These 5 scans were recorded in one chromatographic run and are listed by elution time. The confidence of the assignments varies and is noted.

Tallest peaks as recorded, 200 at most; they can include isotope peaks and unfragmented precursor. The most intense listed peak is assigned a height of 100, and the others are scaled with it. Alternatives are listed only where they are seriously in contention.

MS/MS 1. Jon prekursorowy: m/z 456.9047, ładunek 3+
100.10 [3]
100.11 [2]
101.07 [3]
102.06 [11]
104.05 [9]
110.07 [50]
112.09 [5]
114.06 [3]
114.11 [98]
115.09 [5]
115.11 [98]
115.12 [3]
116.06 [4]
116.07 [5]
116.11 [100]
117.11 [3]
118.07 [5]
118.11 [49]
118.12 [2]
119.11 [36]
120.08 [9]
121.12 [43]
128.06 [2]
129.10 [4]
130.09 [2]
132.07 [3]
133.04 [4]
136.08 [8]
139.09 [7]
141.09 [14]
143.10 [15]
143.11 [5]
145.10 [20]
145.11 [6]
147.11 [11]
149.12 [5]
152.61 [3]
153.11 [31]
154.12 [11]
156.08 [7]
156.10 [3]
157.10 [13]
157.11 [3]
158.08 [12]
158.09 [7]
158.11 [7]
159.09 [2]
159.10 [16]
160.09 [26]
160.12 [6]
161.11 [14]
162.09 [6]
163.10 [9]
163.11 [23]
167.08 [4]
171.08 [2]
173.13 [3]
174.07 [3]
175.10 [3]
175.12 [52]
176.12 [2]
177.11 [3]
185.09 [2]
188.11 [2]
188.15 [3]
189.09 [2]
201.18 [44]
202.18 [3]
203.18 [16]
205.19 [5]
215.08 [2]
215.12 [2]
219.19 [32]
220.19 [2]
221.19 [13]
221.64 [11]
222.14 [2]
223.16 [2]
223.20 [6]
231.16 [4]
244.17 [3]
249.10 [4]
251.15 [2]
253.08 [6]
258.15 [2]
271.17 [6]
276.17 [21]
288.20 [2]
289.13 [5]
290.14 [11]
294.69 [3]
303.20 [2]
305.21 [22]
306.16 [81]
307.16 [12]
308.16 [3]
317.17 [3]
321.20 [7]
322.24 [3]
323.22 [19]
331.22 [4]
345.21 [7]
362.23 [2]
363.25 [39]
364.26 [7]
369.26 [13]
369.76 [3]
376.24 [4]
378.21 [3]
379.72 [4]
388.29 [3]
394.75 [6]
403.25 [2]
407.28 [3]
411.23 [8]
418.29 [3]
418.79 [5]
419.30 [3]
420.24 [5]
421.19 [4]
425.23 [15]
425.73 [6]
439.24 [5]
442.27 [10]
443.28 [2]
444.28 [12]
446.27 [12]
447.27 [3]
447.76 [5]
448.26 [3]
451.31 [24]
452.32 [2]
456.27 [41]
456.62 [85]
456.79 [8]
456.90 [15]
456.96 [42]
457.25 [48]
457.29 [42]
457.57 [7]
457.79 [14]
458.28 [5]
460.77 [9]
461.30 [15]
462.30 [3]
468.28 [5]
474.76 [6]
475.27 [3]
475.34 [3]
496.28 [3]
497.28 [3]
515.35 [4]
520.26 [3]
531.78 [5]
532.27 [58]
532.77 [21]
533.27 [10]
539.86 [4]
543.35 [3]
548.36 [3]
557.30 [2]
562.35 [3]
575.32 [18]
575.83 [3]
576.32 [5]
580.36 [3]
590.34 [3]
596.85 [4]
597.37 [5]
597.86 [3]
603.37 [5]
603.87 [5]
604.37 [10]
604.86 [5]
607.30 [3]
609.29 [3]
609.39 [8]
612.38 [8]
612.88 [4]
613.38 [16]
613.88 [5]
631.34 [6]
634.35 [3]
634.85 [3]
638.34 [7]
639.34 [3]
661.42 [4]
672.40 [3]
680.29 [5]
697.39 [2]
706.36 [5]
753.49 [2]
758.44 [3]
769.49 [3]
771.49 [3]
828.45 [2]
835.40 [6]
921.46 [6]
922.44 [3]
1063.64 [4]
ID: [+304.2054]-RVEC[+57.0215]VDMR
Est. probability: 0.99
Stretches of unproven order: V2-E3
Identified fragments: 175.12 = y1 +R | 306.16 = y2 +M | 421.19 = y3 +D | 520.26 = y4 +V | 680.29 = y5 +C[+57.0215] | 231.16 = b1++ +[+304.2054]-R | 345.21 = b3++ +VE | 425.23 = b4++ +C[+57.0215] | 474.76 = b5++ +V | 532.27 = b6++ +D | 157.11 = y1-H2O | 158.09 = y1-NH3 | 289.13 = y2-NH3 | 543.35 = b2-NH3 | 672.40 = b3-NH3 | 661.42 = a3 | 102.06 = immonium E | 104.05 = immonium M | 112.09 = immonium R-NH3 | 133.04 = immonium C(cam) | 305.21 = whole tag | 114.11 = tag reporter | 115.11 = tag reporter | 115.12 = tag reporter | 116.11 = tag reporter | 117.11 = tag reporter | 118.11 = tag reporter | 118.12 = tag reporter | 119.11 = tag reporter | 121.12 = tag reporter | 176.12 = y1 isotope | 307.16 = y2 isotope | 425.73 = b4++ isotope | 475.27 = b5++ isotope | 532.77 = b6++ isotope | 533.27 = b6++ 2nd isotope

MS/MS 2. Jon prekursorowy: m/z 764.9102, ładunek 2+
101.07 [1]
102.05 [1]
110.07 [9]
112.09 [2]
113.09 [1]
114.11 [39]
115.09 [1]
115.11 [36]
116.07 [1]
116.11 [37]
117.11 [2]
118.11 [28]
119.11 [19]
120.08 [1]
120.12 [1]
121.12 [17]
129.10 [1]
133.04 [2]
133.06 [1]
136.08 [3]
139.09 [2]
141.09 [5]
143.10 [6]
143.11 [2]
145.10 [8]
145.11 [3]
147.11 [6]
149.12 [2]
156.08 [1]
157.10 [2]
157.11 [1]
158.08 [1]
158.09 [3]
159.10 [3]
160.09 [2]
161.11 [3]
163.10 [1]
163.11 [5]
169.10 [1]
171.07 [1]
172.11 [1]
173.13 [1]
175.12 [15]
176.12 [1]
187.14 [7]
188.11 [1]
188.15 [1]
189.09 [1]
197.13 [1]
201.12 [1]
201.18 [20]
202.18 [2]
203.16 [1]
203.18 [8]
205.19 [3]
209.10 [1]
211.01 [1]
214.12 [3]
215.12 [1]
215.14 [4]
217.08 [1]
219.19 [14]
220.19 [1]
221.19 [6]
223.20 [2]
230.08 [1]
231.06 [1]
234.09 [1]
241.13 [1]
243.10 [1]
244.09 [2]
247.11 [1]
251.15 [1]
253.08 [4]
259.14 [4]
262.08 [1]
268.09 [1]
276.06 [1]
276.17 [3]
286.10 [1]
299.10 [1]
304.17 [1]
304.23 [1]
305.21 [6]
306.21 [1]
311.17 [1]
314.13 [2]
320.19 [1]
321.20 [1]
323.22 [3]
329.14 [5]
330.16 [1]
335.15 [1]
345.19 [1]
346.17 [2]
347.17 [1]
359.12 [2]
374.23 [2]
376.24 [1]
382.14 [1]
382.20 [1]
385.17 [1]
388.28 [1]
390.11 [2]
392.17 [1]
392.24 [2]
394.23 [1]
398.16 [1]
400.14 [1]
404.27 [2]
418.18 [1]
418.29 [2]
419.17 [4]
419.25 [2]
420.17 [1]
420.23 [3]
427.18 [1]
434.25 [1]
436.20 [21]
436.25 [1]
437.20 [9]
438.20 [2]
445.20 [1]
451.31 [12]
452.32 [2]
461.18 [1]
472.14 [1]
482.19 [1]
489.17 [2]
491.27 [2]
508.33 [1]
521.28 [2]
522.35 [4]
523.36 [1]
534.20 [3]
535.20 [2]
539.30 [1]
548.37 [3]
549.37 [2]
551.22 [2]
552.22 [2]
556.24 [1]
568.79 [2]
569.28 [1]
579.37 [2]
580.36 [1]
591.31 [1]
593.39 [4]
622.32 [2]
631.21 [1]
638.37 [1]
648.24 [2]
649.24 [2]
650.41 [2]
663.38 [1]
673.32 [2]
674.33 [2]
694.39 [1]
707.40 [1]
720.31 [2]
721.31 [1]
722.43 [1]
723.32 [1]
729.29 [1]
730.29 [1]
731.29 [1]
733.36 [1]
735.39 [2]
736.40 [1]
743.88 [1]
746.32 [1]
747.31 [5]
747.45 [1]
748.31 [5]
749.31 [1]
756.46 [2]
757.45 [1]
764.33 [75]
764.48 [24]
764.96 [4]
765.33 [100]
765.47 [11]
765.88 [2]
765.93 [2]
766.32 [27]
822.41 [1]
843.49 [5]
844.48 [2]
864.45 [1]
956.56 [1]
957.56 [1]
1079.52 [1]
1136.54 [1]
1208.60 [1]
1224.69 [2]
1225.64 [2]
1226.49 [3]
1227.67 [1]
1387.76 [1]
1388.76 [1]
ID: TLDDQLSYAAK[+304.2054]
Est. probability: 0.90
Stretches of unproven order: T1-L2
Identified fragments: 451.31 = y1 +K[+304.2054] | 522.35 = y2 +A | 593.39 = y3 +A | 756.46 = y4 +Y | 843.49 = y5 +S | 956.56 = y6 +L | 215.14 = b2 +TL | 330.16 = b3 +D | 445.20 = b4 +D | 197.13 = b2-H2O | 427.18 = b4-H2O | 187.14 = a2 | 101.07 = immonium Q | 136.08 = immonium Y | 114.11 = tag reporter | 115.11 = tag reporter | 116.11 = tag reporter | 117.11 = tag reporter | 118.11 = tag reporter | 119.11 = tag reporter | 120.12 = tag reporter | 121.12 = tag reporter | 188.15 = a2 isotope | 452.32 = y1 isotope | 523.36 = y2 isotope | 844.48 = y5 isotope | 957.56 = y6 isotope

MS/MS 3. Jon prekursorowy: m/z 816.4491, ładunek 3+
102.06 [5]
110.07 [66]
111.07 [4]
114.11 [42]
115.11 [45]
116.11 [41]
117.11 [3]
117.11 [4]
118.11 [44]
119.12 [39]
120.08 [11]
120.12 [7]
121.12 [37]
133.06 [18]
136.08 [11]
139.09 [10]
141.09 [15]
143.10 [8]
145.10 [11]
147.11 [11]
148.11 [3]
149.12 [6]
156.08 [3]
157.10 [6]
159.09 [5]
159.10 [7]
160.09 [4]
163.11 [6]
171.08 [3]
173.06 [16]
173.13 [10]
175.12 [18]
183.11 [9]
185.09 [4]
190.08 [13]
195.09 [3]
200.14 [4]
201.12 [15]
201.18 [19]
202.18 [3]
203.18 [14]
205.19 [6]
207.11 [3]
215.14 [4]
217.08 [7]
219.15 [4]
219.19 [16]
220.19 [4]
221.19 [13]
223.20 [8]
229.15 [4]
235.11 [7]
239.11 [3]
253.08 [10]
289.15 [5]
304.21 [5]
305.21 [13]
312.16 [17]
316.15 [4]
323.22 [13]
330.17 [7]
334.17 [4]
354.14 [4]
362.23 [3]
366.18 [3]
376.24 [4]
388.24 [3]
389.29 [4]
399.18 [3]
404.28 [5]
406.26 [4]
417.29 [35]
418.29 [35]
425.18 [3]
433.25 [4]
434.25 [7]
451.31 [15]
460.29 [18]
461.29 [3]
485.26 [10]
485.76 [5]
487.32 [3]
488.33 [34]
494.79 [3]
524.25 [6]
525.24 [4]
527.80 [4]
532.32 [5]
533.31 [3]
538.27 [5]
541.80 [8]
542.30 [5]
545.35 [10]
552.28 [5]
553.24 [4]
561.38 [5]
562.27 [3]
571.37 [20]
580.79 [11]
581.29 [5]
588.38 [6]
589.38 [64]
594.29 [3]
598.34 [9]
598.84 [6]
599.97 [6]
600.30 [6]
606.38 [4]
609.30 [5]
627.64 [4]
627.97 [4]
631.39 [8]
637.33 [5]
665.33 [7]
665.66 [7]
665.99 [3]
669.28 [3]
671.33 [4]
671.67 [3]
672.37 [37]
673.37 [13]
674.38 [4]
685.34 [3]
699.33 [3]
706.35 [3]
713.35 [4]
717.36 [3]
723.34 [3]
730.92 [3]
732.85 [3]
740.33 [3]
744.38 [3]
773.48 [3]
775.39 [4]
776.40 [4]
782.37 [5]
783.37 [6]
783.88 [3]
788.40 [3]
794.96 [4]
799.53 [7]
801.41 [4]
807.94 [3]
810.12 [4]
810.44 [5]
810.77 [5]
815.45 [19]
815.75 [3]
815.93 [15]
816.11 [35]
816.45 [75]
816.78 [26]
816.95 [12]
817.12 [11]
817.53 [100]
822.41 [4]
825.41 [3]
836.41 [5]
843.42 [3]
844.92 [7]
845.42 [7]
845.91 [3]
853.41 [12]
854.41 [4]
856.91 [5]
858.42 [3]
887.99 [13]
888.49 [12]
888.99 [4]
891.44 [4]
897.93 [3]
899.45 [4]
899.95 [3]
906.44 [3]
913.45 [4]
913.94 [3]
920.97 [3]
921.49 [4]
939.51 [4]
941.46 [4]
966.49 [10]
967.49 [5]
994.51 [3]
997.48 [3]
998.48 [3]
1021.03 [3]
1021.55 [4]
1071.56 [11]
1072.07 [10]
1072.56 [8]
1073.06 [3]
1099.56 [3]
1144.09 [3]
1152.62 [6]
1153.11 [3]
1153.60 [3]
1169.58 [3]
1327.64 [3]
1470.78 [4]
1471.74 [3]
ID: [+304.2054]-TSLPERYPVLQADPDSVVR selected as M+1
Est. probability: 0.40
Identified fragments: 175.12 = y1 +R | 460.29 = y4 +SVV | 672.37 = y6 +PD | 807.94 = y14++ | 1021.03 = y18++ | 406.26 = b1 +[+304.2054]-T | 606.38 = b3 +SL | 494.79 = b6++ +PER | 730.92 = b10++ | 794.96 = b11++ +Q | 887.99 = b13++ +AD | 810.12 = prec-H2O+++ | 102.06 = immonium E | 136.08 = immonium Y | 114.11 = tag reporter | 115.11 = tag reporter | 116.11 = tag reporter | 117.11 = tag reporter | 117.11 = tag reporter | 118.11 = tag reporter | 119.12 = tag reporter | 120.12 = tag reporter | 121.12 = tag reporter | 461.29 = y4 isotope | 673.37 = y6 isotope | 674.38 = y6 2nd isotope | 888.49 = b13++ isotope | 888.99 = b13++ 2nd isotope

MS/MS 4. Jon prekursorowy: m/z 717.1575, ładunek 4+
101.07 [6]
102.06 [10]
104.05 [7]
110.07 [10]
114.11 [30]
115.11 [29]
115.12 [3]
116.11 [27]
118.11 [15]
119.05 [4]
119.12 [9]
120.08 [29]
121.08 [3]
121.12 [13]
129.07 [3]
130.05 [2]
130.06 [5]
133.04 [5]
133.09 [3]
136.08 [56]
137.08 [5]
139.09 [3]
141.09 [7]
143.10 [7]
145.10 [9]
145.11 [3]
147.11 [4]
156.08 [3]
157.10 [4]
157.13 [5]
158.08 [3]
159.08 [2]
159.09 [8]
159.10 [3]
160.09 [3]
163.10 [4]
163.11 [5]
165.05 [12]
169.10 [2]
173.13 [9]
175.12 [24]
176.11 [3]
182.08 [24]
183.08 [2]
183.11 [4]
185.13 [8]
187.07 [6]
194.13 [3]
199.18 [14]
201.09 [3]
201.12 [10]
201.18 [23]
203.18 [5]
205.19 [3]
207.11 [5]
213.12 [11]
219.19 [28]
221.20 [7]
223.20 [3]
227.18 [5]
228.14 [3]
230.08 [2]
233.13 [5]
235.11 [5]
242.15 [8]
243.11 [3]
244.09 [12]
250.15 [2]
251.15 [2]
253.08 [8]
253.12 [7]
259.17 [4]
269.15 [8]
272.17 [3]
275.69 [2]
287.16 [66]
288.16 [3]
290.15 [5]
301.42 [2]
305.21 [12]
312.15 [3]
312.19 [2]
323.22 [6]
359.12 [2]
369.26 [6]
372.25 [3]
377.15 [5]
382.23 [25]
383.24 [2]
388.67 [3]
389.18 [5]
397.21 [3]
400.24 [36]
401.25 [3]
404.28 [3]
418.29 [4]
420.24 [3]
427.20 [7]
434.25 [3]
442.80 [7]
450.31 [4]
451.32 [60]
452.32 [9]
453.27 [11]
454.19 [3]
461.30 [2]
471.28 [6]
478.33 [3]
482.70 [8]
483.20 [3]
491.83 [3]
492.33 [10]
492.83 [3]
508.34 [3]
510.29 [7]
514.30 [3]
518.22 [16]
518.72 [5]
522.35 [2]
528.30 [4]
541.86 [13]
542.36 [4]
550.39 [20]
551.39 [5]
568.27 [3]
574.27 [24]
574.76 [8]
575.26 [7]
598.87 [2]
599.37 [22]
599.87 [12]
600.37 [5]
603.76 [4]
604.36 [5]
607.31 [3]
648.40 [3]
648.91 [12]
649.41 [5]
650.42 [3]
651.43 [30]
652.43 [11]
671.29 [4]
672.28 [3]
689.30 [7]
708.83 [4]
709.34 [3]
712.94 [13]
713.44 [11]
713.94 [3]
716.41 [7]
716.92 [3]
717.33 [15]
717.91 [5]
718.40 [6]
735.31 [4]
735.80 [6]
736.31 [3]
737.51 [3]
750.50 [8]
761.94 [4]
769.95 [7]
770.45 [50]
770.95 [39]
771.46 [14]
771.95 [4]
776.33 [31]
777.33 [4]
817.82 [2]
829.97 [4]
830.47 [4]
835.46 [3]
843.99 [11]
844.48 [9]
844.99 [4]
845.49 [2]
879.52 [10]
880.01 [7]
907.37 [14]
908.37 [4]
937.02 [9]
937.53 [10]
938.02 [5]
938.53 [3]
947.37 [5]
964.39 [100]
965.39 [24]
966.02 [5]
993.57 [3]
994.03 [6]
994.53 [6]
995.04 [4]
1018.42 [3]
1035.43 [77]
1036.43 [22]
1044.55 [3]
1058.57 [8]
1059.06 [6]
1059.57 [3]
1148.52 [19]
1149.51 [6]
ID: [+304.2054]-K[+304.2054]FVVDVQDFAN[+0.9840]GGEVTVK[+304.2054]
Est. probability: 0.95
Stretches of unproven order: none
Identified fragments: 451.32 = y1 +K[+304.2054] | 550.39 = y2 +V | 275.69 = y2++ | 651.43 = y3 +T | 750.50 = y4 +V | 993.57 = y7 +GGE | 737.51 = b1 +[+304.2054]-K[+304.2054] | 369.26 = b1++ | 442.80 = b2++ +F | 492.33 = b3++ +V | 541.86 = b4++ +V | 599.37 = b5++ +D | 648.91 = b6++ +V | 712.94 = b7++ +Q | 770.45 = b8++ +D | 843.99 = b9++ +F | 879.52 = b10++ +A | 937.02 = b11++ +N[+0.9840] | 994.03 = b13++ +GG | 1058.57 = b14++ +E | 761.94 = b8-NH3++ | 835.46 = b9-NH3++ | 230.08 = N[+0.9840]GG internal | 244.09 = AN[+0.9840]G internal | 359.12 = N[+0.9840]GGE internal | 101.07 = immonium Q | 102.06 = immonium E | 114.11 = tag reporter | 115.11 = tag reporter | 115.12 = tag reporter | 116.11 = tag reporter | 118.11 = tag reporter | 119.12 = tag reporter | 121.12 = tag reporter | 452.32 = y1 isotope | 492.83 = b3++ isotope | 542.36 = b4++ isotope | 551.39 = y2 isotope | 599.87 = b5++ isotope | 600.37 = b5++ 2nd isotope | 649.41 = b6++ isotope | 652.43 = y3 isotope | 713.44 = b7++ isotope | 713.94 = b7++ 2nd isotope | 770.95 = b8++ isotope | 771.46 = b8++ 2nd isotope | 771.95 = b8++ 3rd isotope | 994.53 = b13++ isotope | 1059.06 = b14++ isotope | 1059.57 = b14++ 2nd isotope

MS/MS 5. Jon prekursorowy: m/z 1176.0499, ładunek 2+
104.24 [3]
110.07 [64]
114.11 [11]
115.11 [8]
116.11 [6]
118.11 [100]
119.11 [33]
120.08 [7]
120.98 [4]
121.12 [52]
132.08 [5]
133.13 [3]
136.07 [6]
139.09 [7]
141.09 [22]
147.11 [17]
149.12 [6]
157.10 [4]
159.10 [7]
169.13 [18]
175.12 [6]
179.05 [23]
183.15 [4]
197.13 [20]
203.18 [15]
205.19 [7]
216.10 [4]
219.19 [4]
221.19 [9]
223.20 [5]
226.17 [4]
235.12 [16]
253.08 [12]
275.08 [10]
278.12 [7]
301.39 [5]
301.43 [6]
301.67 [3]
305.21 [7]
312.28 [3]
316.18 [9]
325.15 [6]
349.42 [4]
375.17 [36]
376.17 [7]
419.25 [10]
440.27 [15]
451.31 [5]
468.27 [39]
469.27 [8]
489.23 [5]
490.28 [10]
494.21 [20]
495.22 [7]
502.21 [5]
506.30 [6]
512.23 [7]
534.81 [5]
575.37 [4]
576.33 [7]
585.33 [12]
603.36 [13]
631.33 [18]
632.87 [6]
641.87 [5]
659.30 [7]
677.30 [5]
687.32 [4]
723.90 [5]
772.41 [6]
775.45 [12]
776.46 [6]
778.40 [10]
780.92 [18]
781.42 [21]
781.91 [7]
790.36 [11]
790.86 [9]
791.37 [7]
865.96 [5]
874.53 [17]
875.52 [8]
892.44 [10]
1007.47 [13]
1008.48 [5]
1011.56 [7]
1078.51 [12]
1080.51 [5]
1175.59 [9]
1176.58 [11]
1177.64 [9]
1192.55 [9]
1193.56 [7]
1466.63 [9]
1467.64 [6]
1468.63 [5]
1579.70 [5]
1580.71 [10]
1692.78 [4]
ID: [+304.2054]-YYFNDANC[+57.0215]NLIFHPVC[+57.0215]
Est. probability: 0.99
Stretches of unproven order: C8-N9
Identified fragments: 179.05 = y1 +C[+57.0215] | 278.12 = y2 +V | 375.17 = y3 +P | 512.23 = y4 +H | 659.30 = y5 +F | 468.27 = b1 +[+304.2054]-Y | 631.33 = b2 +Y | 778.40 = b3 +F | 892.44 = b4 +N | 1007.47 = b5 +D | 1078.51 = b6 +A | 1192.55 = b7 +N | 1466.63 = b9 +C[+57.0215]N | 1579.70 = b10 +L | 1692.78 = b11 +I | 494.21 = y4-H2O | 440.27 = a1 | 603.36 = a2 | 502.21 = NC[+57.0215]NL internal | 110.07 = immonium H | 136.07 = immonium Y | 114.11 = tag reporter | 115.11 = tag reporter | 116.11 = tag reporter | 118.11 = tag reporter | 119.11 = tag reporter | 121.12 = tag reporter | 376.17 = y3 isotope | 469.27 = b1 isotope | 495.22 = y4-H2O isotope | 1193.56 = b7 isotope | 1467.64 = b9 isotope

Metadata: The analysed material came from Penaeus vannamei. Sample details: material: hepatopancreas; treatment: white spot syndrome virus infection; time: 12 h post infection. Digestion enzyme: trypsin. Measurements were performed with Q Exactive HF as the instrument.